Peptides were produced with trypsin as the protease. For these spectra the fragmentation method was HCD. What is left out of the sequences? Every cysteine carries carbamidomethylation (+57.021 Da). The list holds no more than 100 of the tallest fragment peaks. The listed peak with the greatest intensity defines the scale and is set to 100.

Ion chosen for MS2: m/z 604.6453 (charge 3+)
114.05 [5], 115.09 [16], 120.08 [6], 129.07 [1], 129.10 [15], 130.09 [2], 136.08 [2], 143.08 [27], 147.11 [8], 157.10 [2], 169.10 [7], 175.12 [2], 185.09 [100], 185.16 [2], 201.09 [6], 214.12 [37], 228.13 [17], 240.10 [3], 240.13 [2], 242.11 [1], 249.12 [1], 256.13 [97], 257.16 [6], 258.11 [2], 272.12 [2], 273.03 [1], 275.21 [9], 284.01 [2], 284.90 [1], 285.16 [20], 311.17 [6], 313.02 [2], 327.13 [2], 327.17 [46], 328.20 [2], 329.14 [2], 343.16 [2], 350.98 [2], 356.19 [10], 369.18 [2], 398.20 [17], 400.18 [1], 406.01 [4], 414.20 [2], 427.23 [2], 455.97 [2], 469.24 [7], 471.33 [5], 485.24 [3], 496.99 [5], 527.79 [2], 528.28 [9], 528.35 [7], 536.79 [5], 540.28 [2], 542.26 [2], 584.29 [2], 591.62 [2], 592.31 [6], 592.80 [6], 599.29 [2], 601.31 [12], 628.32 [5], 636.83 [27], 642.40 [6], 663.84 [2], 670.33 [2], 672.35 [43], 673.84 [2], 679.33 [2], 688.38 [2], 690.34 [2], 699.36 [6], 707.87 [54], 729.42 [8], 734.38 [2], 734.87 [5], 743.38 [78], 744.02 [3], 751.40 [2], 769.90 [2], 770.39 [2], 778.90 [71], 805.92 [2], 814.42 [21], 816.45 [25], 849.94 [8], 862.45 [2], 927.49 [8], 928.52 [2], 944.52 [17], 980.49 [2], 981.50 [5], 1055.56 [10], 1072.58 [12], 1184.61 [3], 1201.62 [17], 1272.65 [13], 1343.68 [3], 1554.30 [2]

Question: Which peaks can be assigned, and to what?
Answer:
147.11,y1
275.21,y2
471.33,y4
528.35,y5
642.40,y6
729.42,y7
816.45,y8
944.52,y9
1072.58,y10
536.79,y10^2+
1201.62,y11
601.31,y11^2+
1272.65,y12
636.83,y12^2+
1343.68,y13
672.35,y13^2+
707.87,y14^2+
743.38,y15^2+
778.90,y16^2+
814.42,y17^2+
849.94,y18^2+
114.05,b1
185.09,b2
256.13,b3
327.17,b4
398.20,b5
469.24,b6
540.28,b7
129.10,y1-H2O
130.09,y1-NH3
927.49,y9-NH3
527.79,y10-H2O^2+
528.28,y10-NH3^2+
592.31,y11-H2O^2+
592.80,y11-NH3^2+
628.32,y12-NH3^2+
663.84,y13-NH3^2+
699.36,y14-NH3^2+
734.38,y15-H2O^2+
734.87,y15-NH3^2+
769.90,y16-H2O^2+
770.39,y16-NH3^2+
157.10,a2
228.13,a3
115.09,internal-AA-CO
143.08,internal-AA
201.09,internal-AE
214.12,internal-AAA
240.10,internal-EQ-H2O
258.11,internal-EQ
272.12,internal-AAE
285.16,internal-AAAA
329.14,internal-AEQ
343.16,internal-AAAE
400.18,internal-AAEQ

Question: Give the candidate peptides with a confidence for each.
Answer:
- [Acetyl]-AAAAAAAAEQQSSNGPVKK (0.99)

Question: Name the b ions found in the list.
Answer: b1, b2, b3, b4, b5, b6 and b7.

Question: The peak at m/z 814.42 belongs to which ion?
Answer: m/z 814.42: y17^2+, the last 17 residues (AAAAAAEQQSSNGPVKK), charge 2+.